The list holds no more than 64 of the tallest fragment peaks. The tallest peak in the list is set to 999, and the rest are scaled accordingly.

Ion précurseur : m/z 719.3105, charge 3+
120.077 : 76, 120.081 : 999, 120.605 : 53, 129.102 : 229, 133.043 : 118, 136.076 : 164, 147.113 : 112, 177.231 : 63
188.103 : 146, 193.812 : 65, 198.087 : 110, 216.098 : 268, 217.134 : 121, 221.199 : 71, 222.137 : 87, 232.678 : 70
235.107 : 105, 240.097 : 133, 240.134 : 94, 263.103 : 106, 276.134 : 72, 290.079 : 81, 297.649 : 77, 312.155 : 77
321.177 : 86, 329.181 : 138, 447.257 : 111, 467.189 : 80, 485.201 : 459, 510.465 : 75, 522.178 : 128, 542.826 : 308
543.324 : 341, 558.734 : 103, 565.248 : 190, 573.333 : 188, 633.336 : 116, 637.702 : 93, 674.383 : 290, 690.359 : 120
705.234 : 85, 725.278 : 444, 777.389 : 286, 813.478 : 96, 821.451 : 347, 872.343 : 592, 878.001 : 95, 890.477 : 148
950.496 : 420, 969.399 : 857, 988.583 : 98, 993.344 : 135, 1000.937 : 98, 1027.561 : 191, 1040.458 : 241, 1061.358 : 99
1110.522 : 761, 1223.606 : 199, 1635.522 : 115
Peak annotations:
120.08 imm(F)
129.10 y1-18
133.04 imm(C(cam))
136.08 imm(Y)
147.11 y1
240.13 b2-18
321.18 y3
485.20 y8(2+)
558.73 y9(2+)
565.25 y5
725.28 y6
872.34 y7
969.40 y8
1040.46 b8
Best hit: EKYIEDFDFPFC[Carbamidomethyl]DESSK
Match probability: 0.90
Next best: none in contention
Monoisotopic mass: 2154.9092 Da
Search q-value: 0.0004
Neutral mass: 2154.910 Da
Order taken from the database: E1-D8, D13-E14

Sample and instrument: The proteins were cleaved with trypsin. Spectra were acquired on Orbitrap Fusion.